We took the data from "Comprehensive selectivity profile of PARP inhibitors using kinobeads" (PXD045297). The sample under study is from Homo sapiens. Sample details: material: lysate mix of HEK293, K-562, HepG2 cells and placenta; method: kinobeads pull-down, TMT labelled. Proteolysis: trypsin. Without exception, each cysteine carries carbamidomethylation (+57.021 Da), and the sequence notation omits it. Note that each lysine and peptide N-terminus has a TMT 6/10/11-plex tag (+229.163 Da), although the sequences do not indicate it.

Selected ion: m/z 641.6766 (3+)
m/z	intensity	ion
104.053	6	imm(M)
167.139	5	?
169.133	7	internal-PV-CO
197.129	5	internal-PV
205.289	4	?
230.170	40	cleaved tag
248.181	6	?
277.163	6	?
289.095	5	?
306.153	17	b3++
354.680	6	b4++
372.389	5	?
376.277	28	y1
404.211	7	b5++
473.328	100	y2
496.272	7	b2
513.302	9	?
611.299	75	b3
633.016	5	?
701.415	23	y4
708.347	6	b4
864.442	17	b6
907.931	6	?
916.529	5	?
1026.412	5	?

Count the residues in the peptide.
The peptide is 13 residues long.

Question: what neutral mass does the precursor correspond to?
1922.008 Da; that is (m/z − 1.00728) times 3.

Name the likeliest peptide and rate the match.
EHDPVGQMVNNPK
Assignment confidence: high